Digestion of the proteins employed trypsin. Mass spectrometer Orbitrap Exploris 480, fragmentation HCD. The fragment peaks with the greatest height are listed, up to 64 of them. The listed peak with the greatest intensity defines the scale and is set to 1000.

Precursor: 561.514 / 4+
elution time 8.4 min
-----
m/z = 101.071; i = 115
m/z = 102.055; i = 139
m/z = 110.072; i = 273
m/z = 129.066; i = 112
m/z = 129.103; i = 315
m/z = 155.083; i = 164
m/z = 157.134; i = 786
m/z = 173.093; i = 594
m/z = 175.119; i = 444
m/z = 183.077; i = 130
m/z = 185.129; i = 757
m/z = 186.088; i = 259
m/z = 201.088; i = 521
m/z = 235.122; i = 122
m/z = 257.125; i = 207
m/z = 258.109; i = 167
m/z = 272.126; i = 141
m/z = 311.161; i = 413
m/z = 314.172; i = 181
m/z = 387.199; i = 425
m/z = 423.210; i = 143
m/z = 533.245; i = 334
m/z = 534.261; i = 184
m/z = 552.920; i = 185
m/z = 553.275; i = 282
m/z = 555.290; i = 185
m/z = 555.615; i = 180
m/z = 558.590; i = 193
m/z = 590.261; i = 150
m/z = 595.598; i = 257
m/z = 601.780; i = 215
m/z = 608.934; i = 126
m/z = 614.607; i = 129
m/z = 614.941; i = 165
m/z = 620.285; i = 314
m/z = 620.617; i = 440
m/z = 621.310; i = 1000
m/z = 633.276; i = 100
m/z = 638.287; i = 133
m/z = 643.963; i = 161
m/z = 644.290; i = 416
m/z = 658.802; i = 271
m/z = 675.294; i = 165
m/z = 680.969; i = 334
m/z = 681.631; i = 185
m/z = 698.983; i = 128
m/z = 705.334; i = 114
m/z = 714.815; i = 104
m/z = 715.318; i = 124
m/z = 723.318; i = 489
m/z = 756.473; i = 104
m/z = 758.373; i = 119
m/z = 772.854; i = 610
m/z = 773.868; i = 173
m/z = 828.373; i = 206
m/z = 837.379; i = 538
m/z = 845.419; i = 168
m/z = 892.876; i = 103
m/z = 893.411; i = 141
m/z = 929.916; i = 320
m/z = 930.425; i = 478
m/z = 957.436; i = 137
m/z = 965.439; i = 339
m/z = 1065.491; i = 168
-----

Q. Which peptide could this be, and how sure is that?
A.
#1 IAEAGQEVENHGYSHPHPDR [99%]

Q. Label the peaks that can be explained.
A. imm Q at 101.071 | imm E at 102.055 | imm H at 110.072 | int(AG) at 129.066 | a2 at 157.134 | int(AE-CO) at 173.093 | y1 at 175.119 | int(AE-H2O) at 183.077 | b2 at 185.129 | int(GQ) at 186.088 | int(AE) at 201.088 | int(HP) at 235.122 | int(AGQ) at 257.125 | int(QE) at 258.109 | int(AEA) at 272.126 | y5(2+) at 311.161 | b3 at 314.172 | y3 at 387.199 | y7(2+) at 423.210 | y9(2+) at 533.245 | b6-NH3 at 553.275 | y14(3+) at 558.590 | y10(2+) at 601.780 | y16(3+) at 620.285 | y16(3+) 13C at 620.617 | y5 at 621.310 | y17(3+) at 643.963 | y11(2+) at 658.802 | y12-NH3(2+) at 714.815 | y12-NH3(2+) 13C at 715.318 | y12(2+) at 723.318 | y6 at 758.373 | y13(2+) at 772.854 | y7-NH3 at 828.373 | y14(2+) at 837.379 | y7 at 845.419 | y16(2+) at 929.916 | y16(2+) 13C at 930.425 | y17(2+) at 965.439 | y9 at 1065.491

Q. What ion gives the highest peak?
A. For m/z 621.310, the assignment is y5: the last 5 residues (PHPDR), charge 1+.

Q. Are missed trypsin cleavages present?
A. Missed sites: 0.